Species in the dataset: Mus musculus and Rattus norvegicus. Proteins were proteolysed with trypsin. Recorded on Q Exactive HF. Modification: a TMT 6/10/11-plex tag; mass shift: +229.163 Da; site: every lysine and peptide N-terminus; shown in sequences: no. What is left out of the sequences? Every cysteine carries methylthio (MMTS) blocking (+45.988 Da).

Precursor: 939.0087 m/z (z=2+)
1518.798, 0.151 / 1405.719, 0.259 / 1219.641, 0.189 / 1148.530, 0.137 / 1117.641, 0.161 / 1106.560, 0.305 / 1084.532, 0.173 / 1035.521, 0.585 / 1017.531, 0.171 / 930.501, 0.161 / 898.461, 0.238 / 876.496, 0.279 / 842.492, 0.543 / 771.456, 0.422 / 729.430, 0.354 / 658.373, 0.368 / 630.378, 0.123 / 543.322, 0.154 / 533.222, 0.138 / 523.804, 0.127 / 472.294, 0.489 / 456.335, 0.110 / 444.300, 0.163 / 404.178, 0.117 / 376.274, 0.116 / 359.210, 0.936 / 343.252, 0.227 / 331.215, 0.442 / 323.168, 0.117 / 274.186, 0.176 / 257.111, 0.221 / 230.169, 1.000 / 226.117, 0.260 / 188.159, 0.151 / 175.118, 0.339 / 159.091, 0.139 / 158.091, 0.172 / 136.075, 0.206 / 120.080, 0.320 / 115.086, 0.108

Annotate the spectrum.
120.080 (immonium F), 136.075 (immonium Y), 158.091 (y(1)-NH3), 159.091 (immonium W), 175.118 (y(1)), 226.117 (PQ internal), 230.169 (intact tag), 274.186 (y(2)), 323.168 (PPQ internal), 331.215 (a(1)), 359.210 (b(1)), 444.300 (a(2)), 472.294 (b(2)), 630.378 (a(3)), 658.373 (b(3)), 771.456 (b(4)), 842.492 (b(5)), 930.501 (prec-NH3^2), 1035.521 (y(8)), 1106.560 (y(9)), 1219.641 (y(10)), 1405.719 (y(11)), 1518.798 (y(12))

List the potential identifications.
EIWLAPPQFYEVR
Posterior probability: 99%
Close rivals: none
Likely co-fragmented peptide: LISGEFIGALAM[Oxidation]SEPNAGSDVVSM[Oxidation]R [z=3] - 456.335 (b(2)), 729.430 (b(5)), 876.496 (b(6)), 1117.641 (b(9)), 1148.530 (y(11))